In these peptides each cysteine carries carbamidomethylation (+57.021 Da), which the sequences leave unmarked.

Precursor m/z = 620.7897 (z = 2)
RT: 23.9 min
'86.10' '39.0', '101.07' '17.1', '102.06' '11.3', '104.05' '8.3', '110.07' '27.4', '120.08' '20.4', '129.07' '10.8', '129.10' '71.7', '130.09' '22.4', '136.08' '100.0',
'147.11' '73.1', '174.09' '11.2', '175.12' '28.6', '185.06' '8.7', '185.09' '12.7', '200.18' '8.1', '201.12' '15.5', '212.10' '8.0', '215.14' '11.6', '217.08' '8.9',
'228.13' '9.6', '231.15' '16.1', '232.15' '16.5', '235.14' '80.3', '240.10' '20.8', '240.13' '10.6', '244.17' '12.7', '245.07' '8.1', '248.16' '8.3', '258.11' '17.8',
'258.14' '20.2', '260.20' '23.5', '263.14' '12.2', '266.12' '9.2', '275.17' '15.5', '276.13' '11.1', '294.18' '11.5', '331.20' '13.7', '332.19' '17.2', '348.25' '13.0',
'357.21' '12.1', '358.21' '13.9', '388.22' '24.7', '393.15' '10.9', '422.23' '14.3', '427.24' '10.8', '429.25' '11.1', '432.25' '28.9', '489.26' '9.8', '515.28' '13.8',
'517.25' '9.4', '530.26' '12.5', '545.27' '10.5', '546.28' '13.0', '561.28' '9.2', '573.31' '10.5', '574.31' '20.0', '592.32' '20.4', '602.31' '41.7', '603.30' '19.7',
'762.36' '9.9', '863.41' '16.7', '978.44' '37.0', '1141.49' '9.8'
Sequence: VYDTTDNPSTK (prob. 0.99)
Monoisotopic mass: 1239.5619 Da
Taxon: Caenorhabditis elegans
Stretches of unproven order: T5-D6, P8-S9
Explained peaks:
| m/z | ion |
|---|---|
| 147.11 | y1 +K |
| 248.16 | y2 +T |
| 432.25 | y4 +PS |
| 546.28 | y5 +N |
| 762.36 | y7 +TD |
| 863.41 | y8 +T |
| 978.44 | y9 +D |
| 1141.49 | y10 +Y |
| 263.14 | b2 +VY |
| 129.10 | y1-H2O |
| 130.09 | y1-NH3 |
| 235.14 | a2 |
| 136.08 | imm. Y |

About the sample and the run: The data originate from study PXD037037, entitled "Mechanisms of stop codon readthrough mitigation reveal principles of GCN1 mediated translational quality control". Species in the dataset: Caenorhabditis elegans and Homo sapiens. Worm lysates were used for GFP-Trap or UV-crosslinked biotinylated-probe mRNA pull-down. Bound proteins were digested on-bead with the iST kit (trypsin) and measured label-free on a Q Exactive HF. Digestion was done with trypsin. Instrument and fragmentation method: Q Exactive HF, HCD.